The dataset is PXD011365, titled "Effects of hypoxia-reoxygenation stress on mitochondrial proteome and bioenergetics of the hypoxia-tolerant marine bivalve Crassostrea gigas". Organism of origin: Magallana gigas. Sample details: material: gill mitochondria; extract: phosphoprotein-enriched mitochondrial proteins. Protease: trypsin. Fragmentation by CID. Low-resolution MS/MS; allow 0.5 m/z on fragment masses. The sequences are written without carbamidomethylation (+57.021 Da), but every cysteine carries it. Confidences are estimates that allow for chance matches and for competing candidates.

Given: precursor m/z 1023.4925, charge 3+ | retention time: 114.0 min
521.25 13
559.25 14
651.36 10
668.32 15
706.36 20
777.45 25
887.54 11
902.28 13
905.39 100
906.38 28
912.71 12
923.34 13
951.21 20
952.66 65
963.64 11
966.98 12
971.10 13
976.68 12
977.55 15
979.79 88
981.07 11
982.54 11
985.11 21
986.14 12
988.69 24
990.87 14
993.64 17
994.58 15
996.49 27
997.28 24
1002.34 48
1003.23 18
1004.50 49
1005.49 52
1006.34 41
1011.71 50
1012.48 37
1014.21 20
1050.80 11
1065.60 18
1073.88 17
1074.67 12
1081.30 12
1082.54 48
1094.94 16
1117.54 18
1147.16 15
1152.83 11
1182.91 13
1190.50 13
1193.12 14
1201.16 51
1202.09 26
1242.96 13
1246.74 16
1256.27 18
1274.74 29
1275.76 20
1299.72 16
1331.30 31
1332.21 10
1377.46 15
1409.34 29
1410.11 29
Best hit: NHGVIM[Oxidation]PDANKENCLNQLVGAAFGAAGQR
Posterior probability: 99%
Mods: oxidation on M6
Monoisotopic mass: 3067.4716 Da
Explained intensity: 41%
Backbone bonds with an ion: 15 of 28
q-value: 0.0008
Observed mass: 3067.456 Da
Residues the ladder does not order: N1-H2, G3-V4, K11-N16, G20-A21, G24-R29
Identified fragments:
b5 521.25
y6 559.25
b6 668.32
y7 706.36
y8 777.45
y10 905.39
y10 isotope 906.38
b16++ 912.71
b9 951.21
b17++ 976.68
y19++ 1002.34
y11 1004.50
b10 1065.60
b19++ 1082.54
y21++ 1094.94
y12 1117.54
y22++ 1152.83
y23++ 1201.16
b23-H2O++ 1246.74
y24++ 1274.74
y25++ 1331.30
y27++ 1409.34